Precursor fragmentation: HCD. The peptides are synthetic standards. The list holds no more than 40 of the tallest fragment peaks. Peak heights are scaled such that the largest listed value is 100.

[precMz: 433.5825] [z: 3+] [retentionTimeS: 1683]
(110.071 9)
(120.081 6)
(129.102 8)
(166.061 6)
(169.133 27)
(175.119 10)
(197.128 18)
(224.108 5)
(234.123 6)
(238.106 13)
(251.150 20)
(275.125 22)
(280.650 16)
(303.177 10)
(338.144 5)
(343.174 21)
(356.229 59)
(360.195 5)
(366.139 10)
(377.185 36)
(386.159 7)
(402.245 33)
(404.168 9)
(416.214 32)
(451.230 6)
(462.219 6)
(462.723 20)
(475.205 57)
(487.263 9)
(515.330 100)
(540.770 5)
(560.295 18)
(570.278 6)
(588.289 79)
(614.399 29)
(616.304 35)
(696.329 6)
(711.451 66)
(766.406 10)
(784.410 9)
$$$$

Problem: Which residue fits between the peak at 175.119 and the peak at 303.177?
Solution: The peaks are 128.058 apart, matching glutamine (Q) with residue mass 128.059.

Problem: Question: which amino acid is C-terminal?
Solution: R = arginine.

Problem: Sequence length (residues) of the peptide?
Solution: 11 residues long.

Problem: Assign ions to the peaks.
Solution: 175.119 -> y1, 303.177 -> y2, 402.245 -> y3, 515.330 -> y4, 614.399 -> y5, 711.451 -> y6, 356.229 -> y6++, 275.125 -> b2, 404.168 -> b3, 475.205 -> b4, 238.106 -> b4++, 588.289 -> b5, 343.174 -> b6++, 784.410 -> b7, 386.159 -> b3-H2O, 570.278 -> b5-H2O, 766.406 -> b7-H2O, 560.295 -> a5, 169.133 -> int(PV-CO), 197.128 -> int(PV), 338.144 -> int(HEA), 451.230 -> int(HEAI), 110.071 -> Imm-H

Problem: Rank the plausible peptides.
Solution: HHEAIPVLVQR
Confidence: 0.99